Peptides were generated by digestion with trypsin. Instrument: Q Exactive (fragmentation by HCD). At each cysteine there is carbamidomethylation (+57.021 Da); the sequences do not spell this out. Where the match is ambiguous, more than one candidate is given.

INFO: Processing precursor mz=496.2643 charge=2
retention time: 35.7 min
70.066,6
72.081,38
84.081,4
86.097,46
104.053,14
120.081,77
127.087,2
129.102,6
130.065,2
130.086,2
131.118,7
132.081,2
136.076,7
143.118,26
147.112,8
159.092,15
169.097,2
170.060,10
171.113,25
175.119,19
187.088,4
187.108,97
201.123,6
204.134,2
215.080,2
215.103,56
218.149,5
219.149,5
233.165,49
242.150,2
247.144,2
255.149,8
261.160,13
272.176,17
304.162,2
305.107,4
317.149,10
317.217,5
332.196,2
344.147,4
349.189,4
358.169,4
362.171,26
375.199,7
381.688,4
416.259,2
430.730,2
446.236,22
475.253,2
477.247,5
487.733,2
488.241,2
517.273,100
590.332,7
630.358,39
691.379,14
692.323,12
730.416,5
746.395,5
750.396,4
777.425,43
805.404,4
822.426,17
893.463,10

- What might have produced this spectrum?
  DVFIAAAER
Reliability: near certain, 99%

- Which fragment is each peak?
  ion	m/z
y5	517.273
a2	187.108
immonium F	120.081
b2	215.103
internal FI-CO	233.165
immonium L/I	86.097
y7	777.425
y6	630.358
immonium V	72.081
b3	362.171
y4	446.236
y1	175.119
internal FI	261.160
y3	375.199
internal VF-CO	219.149
y3-NH3	358.169
internal FIA	332.196
y2	304.162
b4	475.253
internal VF	247.144

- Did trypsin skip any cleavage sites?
  No missed sites.

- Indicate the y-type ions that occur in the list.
  y1, y2, y3, y4, y5, y6 and y7.